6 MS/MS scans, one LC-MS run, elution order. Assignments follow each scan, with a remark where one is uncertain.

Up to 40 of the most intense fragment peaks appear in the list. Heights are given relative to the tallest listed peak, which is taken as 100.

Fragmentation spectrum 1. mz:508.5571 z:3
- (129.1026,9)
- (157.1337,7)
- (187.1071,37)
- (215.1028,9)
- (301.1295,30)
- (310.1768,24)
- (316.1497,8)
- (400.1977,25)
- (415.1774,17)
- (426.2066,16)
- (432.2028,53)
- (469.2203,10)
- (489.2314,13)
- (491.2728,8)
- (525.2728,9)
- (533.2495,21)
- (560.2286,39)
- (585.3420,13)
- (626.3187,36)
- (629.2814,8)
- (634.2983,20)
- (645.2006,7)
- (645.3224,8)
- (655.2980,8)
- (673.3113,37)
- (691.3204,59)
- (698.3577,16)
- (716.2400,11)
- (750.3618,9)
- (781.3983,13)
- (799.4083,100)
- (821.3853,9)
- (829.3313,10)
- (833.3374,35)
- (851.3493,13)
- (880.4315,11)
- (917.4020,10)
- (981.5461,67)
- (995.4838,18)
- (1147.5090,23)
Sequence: TTGLDGNSHYTDSR, probability 35%
Fragment matches:
  1147.5090 b11

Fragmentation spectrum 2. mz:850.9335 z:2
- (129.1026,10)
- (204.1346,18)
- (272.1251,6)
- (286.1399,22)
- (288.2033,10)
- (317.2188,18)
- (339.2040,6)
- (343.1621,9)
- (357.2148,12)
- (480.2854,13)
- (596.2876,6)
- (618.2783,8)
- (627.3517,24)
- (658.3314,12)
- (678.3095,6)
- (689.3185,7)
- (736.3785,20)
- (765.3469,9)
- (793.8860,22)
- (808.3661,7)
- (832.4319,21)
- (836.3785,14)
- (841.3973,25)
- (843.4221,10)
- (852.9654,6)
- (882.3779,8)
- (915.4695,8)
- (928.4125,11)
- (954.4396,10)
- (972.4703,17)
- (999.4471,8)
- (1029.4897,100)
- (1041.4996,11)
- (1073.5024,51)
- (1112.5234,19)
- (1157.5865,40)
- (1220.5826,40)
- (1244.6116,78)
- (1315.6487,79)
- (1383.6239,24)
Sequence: no reliable match

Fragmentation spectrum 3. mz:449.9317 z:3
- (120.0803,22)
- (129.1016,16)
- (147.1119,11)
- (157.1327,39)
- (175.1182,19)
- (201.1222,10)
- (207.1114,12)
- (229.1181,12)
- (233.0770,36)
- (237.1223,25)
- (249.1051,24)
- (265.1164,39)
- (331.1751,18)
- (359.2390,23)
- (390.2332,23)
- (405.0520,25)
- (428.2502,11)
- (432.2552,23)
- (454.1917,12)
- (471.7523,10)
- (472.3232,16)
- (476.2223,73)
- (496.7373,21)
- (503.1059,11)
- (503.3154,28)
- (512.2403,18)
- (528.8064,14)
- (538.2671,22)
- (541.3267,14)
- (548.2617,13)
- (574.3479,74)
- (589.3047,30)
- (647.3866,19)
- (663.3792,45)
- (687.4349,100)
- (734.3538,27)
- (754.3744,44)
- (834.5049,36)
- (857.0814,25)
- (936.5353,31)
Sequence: AILDTFLALKDK, probability 98%
Calculated monoisotopic mass: 1346.7810 Da | Matched intensity: 34% | Bond coverage: 6 of 11 | Residues whose order the peaks leave open: A1-T5, K10-D11
Fragment matches:
  147.1119 y1 +K
  390.2332 y3 +KD
  503.3154 y4 +L
  574.3479 y5 +A
  687.4349 y6 +L
  834.5049 y7 +F
  129.1016 y1-H2O
  157.1327 a2
  428.2502 internal-ALKD
  120.0803 Imm-F

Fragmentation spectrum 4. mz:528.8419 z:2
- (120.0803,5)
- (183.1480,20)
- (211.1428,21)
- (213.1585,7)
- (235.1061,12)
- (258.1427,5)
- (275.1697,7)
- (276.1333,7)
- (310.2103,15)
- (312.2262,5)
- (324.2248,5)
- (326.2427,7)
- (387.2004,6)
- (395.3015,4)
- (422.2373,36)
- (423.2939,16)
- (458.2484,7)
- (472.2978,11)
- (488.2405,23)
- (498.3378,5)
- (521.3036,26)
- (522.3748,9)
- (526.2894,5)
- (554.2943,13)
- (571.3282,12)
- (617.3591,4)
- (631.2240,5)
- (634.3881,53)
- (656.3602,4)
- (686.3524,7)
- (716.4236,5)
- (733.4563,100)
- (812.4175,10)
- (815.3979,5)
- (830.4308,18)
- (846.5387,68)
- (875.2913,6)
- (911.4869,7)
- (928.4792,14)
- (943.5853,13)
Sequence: no peptide assigned

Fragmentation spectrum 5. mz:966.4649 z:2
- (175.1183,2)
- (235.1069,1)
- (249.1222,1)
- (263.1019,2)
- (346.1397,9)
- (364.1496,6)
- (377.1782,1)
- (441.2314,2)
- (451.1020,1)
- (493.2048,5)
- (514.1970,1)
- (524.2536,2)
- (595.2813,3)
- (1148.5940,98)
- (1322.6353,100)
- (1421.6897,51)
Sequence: unknown

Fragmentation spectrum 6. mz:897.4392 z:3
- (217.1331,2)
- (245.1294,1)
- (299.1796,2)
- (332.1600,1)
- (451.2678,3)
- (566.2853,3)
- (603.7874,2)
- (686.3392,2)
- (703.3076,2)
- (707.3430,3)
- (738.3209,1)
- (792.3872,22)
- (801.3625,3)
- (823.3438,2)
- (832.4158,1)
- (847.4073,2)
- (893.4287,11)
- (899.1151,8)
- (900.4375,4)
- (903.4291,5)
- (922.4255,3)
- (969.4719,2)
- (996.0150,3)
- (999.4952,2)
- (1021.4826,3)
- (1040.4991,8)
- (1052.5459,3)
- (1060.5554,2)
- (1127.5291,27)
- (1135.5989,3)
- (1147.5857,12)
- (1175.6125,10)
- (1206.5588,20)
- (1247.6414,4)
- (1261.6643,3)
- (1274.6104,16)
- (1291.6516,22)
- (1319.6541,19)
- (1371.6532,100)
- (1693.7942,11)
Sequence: no peptide assigned

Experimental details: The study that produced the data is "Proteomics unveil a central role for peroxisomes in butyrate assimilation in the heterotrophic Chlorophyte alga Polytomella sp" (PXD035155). Sample origin: Polytomella sp. SAG 198.80. Recorded for this sample: strain: SAG 198.80; material: cells; medium: HAP medium with acetate (1 gC/L); time: exponential growth phase. Enzymatic digestion was performed using trypsin. Analysis was carried out on Q Exactive HF.